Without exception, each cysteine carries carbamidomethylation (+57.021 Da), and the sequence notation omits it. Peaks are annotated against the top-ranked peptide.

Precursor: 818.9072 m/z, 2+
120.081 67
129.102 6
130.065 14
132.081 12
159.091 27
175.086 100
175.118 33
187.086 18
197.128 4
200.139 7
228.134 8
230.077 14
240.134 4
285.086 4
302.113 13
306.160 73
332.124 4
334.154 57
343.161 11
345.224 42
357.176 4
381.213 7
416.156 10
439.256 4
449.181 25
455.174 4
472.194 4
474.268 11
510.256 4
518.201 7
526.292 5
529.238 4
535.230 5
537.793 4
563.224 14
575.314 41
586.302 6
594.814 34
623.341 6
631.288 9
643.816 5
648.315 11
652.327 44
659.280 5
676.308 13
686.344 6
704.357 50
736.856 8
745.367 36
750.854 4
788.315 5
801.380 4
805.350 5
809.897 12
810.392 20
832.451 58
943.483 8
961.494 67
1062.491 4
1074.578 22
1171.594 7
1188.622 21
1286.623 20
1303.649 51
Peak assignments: y1 at 175.118, y3 at 345.224, y4 at 474.268, y5 at 575.314, y6 at 704.357, y7 at 832.451, y8 at 961.494, y9 at 1074.578, y9²⁺ at 537.793, y10 at 1188.622, y10²⁺ at 594.814, y11 at 1303.649, y11²⁺ at 652.327, y12²⁺ at 745.367, b2 at 334.154, b3 at 449.181, b4 at 563.224, b5 at 676.308, b6 at 805.350, b8 at 1062.491, y6-H2O at 686.344, y8-H2O at 943.483, y10-NH3 at 1171.594, y10-NH3²⁺ at 586.302, y11-NH3 at 1286.623, y11-NH3²⁺ at 643.816, y12-NH3²⁺ at 736.856, b5-NH3 at 659.280, a2 at 306.160, a4 at 535.230, a5 at 648.315, precursor-H2O²⁺ at 809.897, precursor-NH3²⁺ at 810.392, NL-CO internal at 200.139, NL internal at 228.134, DN internal at 230.077, WD internal at 302.113, DNL internal at 343.161, NLE internal at 357.176, WDN internal at 416.156, WDNL internal at 529.238, immonium F at 120.081, immonium W at 159.091
Peptide call: FWDNLEKETEGLR
Estimated confidence: 90%
Other possibilities: -
Elemental formula: C73H109N19O24
Precursor error: +6.4 ppm
Explained intensity: 81%
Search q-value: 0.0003
From protein: Apolipoprotein A-I (APOA1, P02647)
Species: Homo sapiens
Neutral mass: 1635.800 Da
Specificity: one end was not made by the enzyme
Residues whose order the peaks leave open: G11-L12

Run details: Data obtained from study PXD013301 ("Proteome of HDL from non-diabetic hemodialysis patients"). Sample source (organism): Homo sapiens. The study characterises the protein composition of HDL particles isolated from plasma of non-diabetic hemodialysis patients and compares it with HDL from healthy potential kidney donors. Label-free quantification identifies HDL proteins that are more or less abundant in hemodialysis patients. Proteins were subjected to digestion with trypsin. Which instrument? Q Exactive.